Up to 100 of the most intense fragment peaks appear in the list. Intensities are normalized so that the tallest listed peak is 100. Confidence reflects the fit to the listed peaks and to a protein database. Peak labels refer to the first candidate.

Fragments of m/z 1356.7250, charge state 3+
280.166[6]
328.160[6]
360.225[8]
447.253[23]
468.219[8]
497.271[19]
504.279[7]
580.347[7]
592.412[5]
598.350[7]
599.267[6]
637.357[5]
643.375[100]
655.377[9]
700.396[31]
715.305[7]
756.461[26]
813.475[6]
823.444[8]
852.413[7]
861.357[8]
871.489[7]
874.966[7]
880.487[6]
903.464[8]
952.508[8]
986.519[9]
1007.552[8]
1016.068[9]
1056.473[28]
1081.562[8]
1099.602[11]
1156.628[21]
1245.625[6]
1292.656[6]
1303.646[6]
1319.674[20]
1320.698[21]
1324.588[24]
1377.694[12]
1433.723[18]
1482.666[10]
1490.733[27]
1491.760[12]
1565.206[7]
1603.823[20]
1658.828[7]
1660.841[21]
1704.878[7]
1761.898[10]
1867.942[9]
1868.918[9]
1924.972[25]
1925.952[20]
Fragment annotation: 328.160 [int(AQQ)], 360.225 [y3], 447.253 [y4], 468.219 [int(QPQN)], 497.271 [int(PVSNV)], 637.357 [b5-H2O], 643.375 [y6], 655.377 [b5], 756.461 [y7], 871.489 [y8], 880.487 [b7], 952.508 [b17++], 986.519 [y9], 1081.562 [b9], 1099.602 [y10], 1245.625 [y11-NH3], 1319.674 [y12], 1433.723 [y13], 1603.823 [y15], 1704.878 [y16], 1867.942 [y17]
Potential peptides: {"[Carbamidomethyl]-EVLKQPQNSPLSVAQQVALIYTGINGYLDDLPVSNVK": "15%", "E[Carbamidomethyl]VLKQPQNSPLSVAQQVALIYTGINGYLDDLPVSNVK": "10%", "something else": "75%"}
These differ only in where the modification sits.

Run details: Sample: Phaeodactylum tricornutum. The sample: material: cells. Protease used: trypsin. Analysis was carried out on Q Exactive Plus.